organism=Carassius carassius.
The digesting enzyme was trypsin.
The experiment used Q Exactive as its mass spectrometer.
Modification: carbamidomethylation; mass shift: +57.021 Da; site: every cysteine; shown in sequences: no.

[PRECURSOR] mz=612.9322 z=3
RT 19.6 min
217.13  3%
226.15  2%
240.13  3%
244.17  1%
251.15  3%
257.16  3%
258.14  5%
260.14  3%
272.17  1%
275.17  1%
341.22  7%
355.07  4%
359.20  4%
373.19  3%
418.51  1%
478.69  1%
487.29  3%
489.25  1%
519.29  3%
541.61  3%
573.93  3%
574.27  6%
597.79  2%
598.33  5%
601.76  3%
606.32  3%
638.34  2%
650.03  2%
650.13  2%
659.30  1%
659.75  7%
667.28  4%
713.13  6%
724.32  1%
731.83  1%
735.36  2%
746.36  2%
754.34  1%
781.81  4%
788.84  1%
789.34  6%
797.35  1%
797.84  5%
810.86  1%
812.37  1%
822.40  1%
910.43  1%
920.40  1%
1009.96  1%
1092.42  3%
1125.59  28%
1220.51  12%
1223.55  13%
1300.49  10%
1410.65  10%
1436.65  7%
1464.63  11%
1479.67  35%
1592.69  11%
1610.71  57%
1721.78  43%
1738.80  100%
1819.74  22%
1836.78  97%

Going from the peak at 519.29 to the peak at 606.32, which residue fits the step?
The interval measures 87.03 and matches serine (S), residue mass 87.03.

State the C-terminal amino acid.
Lysine (K)

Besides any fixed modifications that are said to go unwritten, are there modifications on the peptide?
Yes. Reportable: phosphorylation on S3.

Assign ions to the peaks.
257.16 -> y2-H2O+; 258.14 -> y2-NH3+; 260.14 -> b2+; 275.17 -> y2+; 373.19 -> internal PFQ; 519.29 -> y4+; 597.79 -> y10++; 606.32 -> y5+; 659.30 -> b12-H3PO4++; 659.75 -> b11++; 781.81 -> b13++; 789.34 -> y13++; 822.40 -> y7+; 1220.51 -> b11-H3PO4+; 1300.49 -> b11-H2O+; 1410.65 -> y12+; 1464.63 -> b13-H3PO4+; 1479.67 -> y13-H3PO4+; 1592.69 -> b14-H3PO4+; 1610.71 -> y14-H3PO4+; 1836.78 -> prec+

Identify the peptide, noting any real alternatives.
{"KMS[+79.9663]SERESSESPFQK": "85%", "KMSS[+79.9663]ERESSESPFQK": "10%"}